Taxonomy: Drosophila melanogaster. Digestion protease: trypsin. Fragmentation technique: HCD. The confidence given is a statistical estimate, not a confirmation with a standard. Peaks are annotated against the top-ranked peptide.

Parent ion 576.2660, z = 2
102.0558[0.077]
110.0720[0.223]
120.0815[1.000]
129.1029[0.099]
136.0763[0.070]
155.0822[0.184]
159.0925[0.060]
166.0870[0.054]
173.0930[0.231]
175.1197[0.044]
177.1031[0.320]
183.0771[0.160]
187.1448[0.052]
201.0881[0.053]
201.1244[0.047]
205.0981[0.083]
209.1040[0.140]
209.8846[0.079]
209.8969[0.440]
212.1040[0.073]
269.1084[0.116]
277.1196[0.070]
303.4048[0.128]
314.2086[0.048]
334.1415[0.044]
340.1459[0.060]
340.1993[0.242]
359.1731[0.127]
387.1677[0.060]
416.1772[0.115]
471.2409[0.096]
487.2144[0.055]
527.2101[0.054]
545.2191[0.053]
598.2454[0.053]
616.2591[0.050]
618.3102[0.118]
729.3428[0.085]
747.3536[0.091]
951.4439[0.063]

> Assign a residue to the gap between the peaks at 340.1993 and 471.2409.
The separation is 131.0416, consistent with methionine (M) at residue mass 131.0405.

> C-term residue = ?
L/I (leucine or isoleucine).

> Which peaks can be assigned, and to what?
102.06 a1, 110.07 imm(H), 120.08 imm(F), 173.09 a2, 177.10 internal GF-28, 183.08 b2-18, 201.09 b2, 205.10 internal GF, 209.10 internal HA, 269.11 internal MH, 277.12 internal FE, 334.14 internal GFE, 340.15 internal MHA, 340.20 y3, 387.17 b4-18, 416.18 internal FMH, 471.24 y4, 487.21 internal FMHA, 545.22 internal EFMH, 618.31 y5, 729.34 y6-18, 747.35 y6, 951.44 y8

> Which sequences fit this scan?
EAGFEFMHAL (confident)

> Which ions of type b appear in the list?
b2.